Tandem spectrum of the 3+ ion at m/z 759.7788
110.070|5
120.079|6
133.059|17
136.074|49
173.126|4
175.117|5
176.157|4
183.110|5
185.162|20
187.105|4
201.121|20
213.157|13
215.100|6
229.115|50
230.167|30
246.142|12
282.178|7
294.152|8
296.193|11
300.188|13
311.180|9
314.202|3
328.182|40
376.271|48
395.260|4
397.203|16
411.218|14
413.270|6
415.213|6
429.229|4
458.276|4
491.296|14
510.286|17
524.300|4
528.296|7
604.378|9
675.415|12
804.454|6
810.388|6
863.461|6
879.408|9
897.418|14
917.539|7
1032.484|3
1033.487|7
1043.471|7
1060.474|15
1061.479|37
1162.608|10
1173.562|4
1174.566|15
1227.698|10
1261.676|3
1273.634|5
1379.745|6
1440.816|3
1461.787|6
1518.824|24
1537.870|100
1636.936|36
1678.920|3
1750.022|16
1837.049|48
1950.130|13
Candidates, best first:
* IDVISLVPGRPNVLEALDK[TMT6plex] (high, 99%)
Chemical formula: C100[13C]4H178N25[15N]O30 | Theoretical neutral mass: 2276.3307 Da | Bonds covered: 14 of 18 | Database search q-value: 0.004 | Source protein: VWFA domain-containing protein (NEMVEDRAFT_v1g207953, A7S7E3) | Location: 4502-4520 | Measured neutral mass: 2276.315 Da | Order taken from the database: I1-D2, G9-R10, P11-V13
Matched peaks:
- 185.162: int(VI-CO)
- 187.105: int(DV-CO)
- 201.121: a2
- 213.157: int(VI)
- 215.100: int(DV)
- 229.115: b2
- 230.167: intact tag
- 296.193: int(ISL-H2O)
- 300.188: a3
- 311.180: int(PGR)
- 314.202: int(ISL)
- 328.182: b3
- 376.271: y1
- 413.270: int(VISL)
- 415.213: int(DVIS)
- 491.296: y2
- 510.286: b5-H2O
- 528.296: b5
- 604.378: y3
- 675.415: y4
- 804.454: y5
- 917.539: y6
- 1227.698: y9
- 1440.816: y11
- 1537.870: y12
- 1636.936: y13
- 1750.022: y14
- 1837.049: y15
- 1950.130: y16

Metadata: Sample: Nematostella vectensis. Sample conditions: material: decellularized mesoglea (extracellular matrix). The enzyme used for digestion was trypsin. Mass spectrometer: Q Exactive.